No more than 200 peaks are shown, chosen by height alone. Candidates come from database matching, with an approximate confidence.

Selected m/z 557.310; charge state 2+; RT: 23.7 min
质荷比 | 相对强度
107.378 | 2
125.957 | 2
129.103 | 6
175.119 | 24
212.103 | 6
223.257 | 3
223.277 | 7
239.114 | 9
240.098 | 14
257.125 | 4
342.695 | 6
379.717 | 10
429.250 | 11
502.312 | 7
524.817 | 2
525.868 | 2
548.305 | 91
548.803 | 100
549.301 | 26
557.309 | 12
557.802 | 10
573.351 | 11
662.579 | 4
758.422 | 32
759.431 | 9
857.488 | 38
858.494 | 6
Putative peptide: QQVGQAAQKR
Est. probability: 99%
Other possibilities: none in contention
Modified residues: none | Explained intensity: 91% | Backbone bonds with an ion: 5 of 9 | Protein match: Glycosyl transferase (PP_1786, Q88LZ0) | Protein's organism: Pseudomonas putida | Precursor neutral mass: 1112.605 Da | Residues whose order the peaks leave open: G4-Q5, A7-K9
Peak assignments:
175.119 y1 +R
502.312 y4 +AQK
573.351 y5 +A
758.422 y7 +GQ
379.717 y7^2
857.488 y8 +V
429.250 y8^2
257.125 b2 +QQ
342.695 y6-17^2
239.114 b2-18
240.098 b2-17
548.305 prec-18^2
548.803 prec-17^2
557.309 prec^2
549.301 prec-17^2 13C
759.431 y7 13C
858.494 y8 13C

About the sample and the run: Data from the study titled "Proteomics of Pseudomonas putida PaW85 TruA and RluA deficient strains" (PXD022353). Species: Pseudomonas putida KT2440. Sample conditions: strain: PaW85 (KT2440 isogenic); material: whole cells; genotype: wild type; medium: M9 glucose + casamino acids; time: mid-log phase. Digested with trypsin. Instrument: LTQ Orbitrap XL.